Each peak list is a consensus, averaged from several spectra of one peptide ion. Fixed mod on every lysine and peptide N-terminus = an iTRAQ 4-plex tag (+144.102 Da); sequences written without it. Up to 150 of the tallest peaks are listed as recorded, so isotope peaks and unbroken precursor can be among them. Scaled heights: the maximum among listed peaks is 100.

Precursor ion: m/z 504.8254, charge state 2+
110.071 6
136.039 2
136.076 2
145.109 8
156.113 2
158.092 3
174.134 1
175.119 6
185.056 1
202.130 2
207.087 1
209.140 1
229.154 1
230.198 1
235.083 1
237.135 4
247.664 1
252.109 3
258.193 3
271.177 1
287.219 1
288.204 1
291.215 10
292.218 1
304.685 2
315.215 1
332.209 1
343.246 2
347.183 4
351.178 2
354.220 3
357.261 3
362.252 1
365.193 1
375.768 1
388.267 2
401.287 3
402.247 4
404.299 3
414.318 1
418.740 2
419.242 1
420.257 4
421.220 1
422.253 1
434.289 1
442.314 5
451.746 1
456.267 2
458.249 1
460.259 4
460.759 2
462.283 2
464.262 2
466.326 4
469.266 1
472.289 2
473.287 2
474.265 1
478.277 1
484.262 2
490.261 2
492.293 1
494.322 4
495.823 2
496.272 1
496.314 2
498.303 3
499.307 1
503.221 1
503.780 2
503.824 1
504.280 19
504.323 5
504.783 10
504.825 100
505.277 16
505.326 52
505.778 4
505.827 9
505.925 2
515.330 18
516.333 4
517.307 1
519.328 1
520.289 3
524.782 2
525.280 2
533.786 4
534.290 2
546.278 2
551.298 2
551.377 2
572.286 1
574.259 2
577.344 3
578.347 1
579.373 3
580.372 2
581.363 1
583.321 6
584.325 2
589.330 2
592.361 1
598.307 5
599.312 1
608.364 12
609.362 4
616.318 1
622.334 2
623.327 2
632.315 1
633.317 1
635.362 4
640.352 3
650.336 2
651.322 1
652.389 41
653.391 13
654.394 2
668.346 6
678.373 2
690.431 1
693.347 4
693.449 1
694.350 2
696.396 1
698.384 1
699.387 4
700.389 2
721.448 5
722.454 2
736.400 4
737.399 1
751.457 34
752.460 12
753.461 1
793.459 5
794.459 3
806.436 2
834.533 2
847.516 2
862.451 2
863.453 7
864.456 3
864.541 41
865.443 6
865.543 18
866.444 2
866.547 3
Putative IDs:
1) LVHNILR	99%
Modified residues: only the fixed ones | Calculated monoisotopic mass: 1007.6362 Da | Share of listed intensity explained: 52% | Cleavages seen: 6 of 6 | Order taken from the database: none
Peak labels:
ion	m/z
y(1)	175.119
y(2)	288.204
y(3)	401.287
y(4)	515.330
y(5)	652.389
y(6)	751.457
b(1)	258.193
b(2)	357.261
b(3)	494.322
b(4)	608.364
b(4)++	304.685
b(5)	721.448
b(6)	834.533
y(1)-NH3	158.092
y(2)-NH3	271.177
y(4)-NH3	498.303
y(5)-NH3	635.362
a(1)	230.198
a(3)	466.326
a(4)	580.372
a(5)	693.449
precursor-H2O++	495.823
precursor-NH3++	496.314
precursor++	504.825
int VHN	351.178
int HNI	365.193
int VHNI	464.262
int HNIL	478.277
immonium H	110.071
whole tag	145.109
y(4)-NH3 isotope	499.307
precursor++ isotope	505.326
precursor++ 2nd isotope	505.827
y(4) isotope	516.333
b(4) isotope	609.362
y(5) isotope	653.391
y(5) 2nd isotope	654.394
b(5) isotope	722.454
y(6) isotope	752.460
y(6) 2nd isotope	753.461

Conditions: The sample was prepared from Plasmodium falciparum. Fragmentation was done with HCD.